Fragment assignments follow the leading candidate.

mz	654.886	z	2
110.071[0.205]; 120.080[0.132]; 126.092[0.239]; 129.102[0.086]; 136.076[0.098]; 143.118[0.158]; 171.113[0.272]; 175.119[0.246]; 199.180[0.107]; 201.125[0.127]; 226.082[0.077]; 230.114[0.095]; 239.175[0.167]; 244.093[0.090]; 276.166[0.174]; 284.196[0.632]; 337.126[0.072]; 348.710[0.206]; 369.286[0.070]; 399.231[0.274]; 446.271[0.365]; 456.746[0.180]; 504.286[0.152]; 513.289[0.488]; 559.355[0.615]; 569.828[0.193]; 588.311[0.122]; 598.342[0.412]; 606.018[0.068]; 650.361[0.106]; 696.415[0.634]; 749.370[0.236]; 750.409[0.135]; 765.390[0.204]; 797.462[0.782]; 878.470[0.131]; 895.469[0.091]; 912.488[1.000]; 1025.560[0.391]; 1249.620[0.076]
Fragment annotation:
175.119  y1
276.166  y2
446.271  y3
559.355  y4
696.415  y5
348.710  y5^2
797.462  y6
399.231  y6^2
912.488  y7
456.746  y7^2
1025.560  y8
513.289  y8^2
569.828  y9^2
598.342  y10^2
171.113  b2
284.196  b3
750.409  b7
895.469  y7-NH3
504.286  y8-H2O^2
143.118  a2
110.071  imm H
126.092  imm K(ac)-NH3
Proposed peptide: LGLLDTHLK[Acetyl]TR
ID confidence: secure
PTMs: acetylation on K9
Elemental formula: C58H101N17O17
Calculated mass: 1307.7561 Da
Cleavages seen: 10 of 10
Precursor neutral mass: 1307.757 Da
Residues whose order the peaks leave open: none

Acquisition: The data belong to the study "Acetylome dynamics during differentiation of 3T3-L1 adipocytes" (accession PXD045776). In terms of species, the sample is from Mus musculus. Experimental condition: strain: 3T3-L1; material: differentiating adipocyte cells; extract: acetyl-lysine peptide immunoaffinity enrichment. The proteins were cleaved with trypsin. Mass spectrometer used: Q Exactive HF.